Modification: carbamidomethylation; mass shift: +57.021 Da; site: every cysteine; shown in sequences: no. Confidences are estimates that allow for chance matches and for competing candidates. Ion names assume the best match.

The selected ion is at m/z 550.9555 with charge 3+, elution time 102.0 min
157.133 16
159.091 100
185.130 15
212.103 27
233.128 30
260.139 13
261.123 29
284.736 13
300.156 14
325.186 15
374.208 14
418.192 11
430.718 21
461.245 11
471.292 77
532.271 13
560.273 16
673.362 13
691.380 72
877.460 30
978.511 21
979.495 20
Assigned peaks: [(157.13, "a2"), (159.09, "imm. W"), (185.13, "b2"), (212.10, "PN internal"), (233.13, "PY-CO internal"), (261.12, "PY internal"), (300.16, "b3"), (325.19, "PNL internal"), (374.21, "PYI internal"), (430.72, "y7-NH3 2+"), (471.29, "y4"), (560.27, "b5"), (673.36, "b6"), (691.38, "y6"), (877.46, "y7"), (978.51, "y8")]
Possible sequences:
* LADPYITWGYPNLK (very high, 99%)
Precursor error: -0.4 ppm
Stretches of unproven order: L1-A2, P4-Y5, G9-Y10, P11-K14

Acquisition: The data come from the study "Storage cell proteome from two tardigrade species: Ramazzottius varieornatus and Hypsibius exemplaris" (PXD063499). Organisms in this study: Ramazzottius varieornatus and Hypsibius exemplaris. The digesting enzyme was trypsin. Recorded with HCD fragmentation (instrument: Orbitrap Exploris 480).